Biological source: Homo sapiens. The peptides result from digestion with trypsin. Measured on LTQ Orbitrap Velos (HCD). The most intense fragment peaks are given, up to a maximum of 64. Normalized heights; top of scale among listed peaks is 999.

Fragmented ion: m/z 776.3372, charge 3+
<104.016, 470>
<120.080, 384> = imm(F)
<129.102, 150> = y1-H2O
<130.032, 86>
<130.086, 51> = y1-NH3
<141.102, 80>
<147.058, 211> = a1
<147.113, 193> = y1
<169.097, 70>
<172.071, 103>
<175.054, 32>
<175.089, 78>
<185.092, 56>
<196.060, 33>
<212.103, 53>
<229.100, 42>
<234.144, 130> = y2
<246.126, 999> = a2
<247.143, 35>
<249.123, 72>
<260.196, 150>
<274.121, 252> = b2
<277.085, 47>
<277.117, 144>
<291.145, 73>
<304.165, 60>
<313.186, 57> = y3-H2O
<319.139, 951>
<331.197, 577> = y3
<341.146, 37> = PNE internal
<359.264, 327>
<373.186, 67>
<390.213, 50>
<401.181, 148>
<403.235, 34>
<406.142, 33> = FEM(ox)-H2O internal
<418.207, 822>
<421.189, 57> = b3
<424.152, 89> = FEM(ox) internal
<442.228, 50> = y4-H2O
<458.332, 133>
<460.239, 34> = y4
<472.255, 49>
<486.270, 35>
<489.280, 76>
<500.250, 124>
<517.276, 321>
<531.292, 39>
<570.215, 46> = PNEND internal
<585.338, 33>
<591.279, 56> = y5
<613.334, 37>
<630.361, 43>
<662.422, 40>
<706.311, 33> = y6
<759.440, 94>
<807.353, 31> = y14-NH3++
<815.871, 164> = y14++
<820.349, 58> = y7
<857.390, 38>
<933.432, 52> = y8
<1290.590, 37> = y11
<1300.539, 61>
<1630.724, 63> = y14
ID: C(pam)VFEM(ox)PNENDKLNDMEPSK
How sure: 75%